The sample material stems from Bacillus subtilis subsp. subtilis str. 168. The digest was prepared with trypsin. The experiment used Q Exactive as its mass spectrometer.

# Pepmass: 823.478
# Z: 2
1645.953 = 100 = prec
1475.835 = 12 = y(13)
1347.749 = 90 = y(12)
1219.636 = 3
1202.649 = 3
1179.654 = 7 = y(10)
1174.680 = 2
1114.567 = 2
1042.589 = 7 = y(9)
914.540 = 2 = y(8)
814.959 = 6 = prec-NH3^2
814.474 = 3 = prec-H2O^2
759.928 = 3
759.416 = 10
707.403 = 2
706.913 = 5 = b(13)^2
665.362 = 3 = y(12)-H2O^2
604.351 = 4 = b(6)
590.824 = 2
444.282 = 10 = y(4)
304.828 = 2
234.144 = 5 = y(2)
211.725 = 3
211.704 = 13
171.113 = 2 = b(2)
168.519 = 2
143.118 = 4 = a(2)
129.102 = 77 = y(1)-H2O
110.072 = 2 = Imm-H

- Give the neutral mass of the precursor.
  Take the m/z, subtract 1.00728, multiply what remains by 2, and you get 1644.941 Da.

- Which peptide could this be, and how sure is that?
  AVKPAHQSNRLPLSK
Certainty: almost certain
Other possibilities: none

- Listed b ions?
  b2, b6 and b13.

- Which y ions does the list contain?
  y2, y4, y8, y9, y10, y12 and y13.